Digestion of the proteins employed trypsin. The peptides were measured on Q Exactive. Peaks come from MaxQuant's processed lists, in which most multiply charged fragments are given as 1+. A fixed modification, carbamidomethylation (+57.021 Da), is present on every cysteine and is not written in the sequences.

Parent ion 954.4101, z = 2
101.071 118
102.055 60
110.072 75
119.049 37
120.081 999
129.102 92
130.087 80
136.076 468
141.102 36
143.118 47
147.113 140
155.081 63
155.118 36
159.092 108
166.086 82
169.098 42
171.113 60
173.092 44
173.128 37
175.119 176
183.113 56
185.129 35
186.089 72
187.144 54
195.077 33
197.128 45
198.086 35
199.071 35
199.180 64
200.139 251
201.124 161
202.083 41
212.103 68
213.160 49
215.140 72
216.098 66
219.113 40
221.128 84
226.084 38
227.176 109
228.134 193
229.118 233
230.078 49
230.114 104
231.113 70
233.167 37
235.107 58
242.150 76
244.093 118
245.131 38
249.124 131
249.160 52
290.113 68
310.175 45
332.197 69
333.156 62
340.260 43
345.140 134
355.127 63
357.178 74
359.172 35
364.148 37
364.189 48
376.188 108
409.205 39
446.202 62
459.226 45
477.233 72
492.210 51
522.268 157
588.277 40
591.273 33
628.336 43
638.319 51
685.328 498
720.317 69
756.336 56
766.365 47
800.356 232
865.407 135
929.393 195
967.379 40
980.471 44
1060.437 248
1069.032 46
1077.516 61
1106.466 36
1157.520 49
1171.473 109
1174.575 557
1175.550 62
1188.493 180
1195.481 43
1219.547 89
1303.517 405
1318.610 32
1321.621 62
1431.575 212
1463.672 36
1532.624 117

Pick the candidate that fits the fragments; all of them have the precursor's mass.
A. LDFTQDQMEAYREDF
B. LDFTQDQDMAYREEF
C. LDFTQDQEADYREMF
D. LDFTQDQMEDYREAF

The peptide is LDFTQDQMEDYREAF (D).

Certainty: secure
Ion assignments: 166.086 = y1, 522.268 = y4, 685.328 = y5, 800.356 = y6, 929.393 = y7, 1060.437 = y8, 1188.493 = y9, 1303.517 = y10, 1431.575 = y11, 1532.624 = y12, 229.118 = b2, 376.188 = b3, 477.233 = b4, 720.317 = b6, 219.113 = y2-H2O, 1171.473 = y9-NH3, 459.226 = b4-H2O, 201.124 = a2, 212.103 = internal-TQ-H2O, 216.098 = internal-QD-CO, 221.128 = internal-FT-CO, 230.114 = internal-TQ, 231.113 = internal-FT-H2O, 244.093 = internal-QD, 249.124 = internal-FT, 345.140 = internal-TQD, 364.148 = internal-DFT, 492.210 = internal-DFTQ, 101.071 = immonium Q, 102.055 = immonium E, 120.081 = immonium F, 136.076 = immonium Y